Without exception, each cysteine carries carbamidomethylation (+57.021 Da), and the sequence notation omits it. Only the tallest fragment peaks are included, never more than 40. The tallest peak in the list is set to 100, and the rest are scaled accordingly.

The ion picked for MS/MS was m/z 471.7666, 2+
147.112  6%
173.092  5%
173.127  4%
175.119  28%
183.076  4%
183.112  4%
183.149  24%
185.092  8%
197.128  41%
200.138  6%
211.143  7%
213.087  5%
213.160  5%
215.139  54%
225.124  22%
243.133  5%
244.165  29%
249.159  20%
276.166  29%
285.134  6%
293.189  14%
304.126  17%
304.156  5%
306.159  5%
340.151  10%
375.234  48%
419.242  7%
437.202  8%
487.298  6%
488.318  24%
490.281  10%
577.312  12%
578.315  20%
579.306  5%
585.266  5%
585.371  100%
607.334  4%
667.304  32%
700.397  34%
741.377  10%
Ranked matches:
1) EIDPIVTR [0.99]
Modifications: none
Chemical formula: C41H71N11O14
Calculated mass: 941.5182 Da
Backbone bonds with an ion: 6 of 7
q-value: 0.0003
Protein: Laminin subunit alpha-2 (LAMA2, F1MMT2)
Location: 271-278
Precursor neutral mass: 941.519 Da
Residues whose order the peaks leave open: E1-I2
Peak assignments: 175.119 [y1]; 183.149 [int(PI-CO)]; 185.092 [int(DP-CO)]; 211.143 [int(PI)]; 213.087 [int(DP)]; 213.160 [int(IV)]; 215.139 [a2]; 225.124 [b2-H2O]; 243.133 [b2]; 276.166 [y2]; 293.189 [y5++]; 340.151 [b3-H2O]; 375.234 [y3]; 437.202 [b4-H2O]; 488.318 [y4]; 585.371 [y5]; 700.397 [y6]

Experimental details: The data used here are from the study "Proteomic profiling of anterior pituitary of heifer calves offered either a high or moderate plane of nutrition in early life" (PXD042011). The biological material was derived from Bos taurus. Conditions of this sample: material: anterior pituitary; time: 21 weeks of age. Peptides were generated by digestion with trypsin. Precursors were fragmented using HCD; instrument: Q Exactive HF.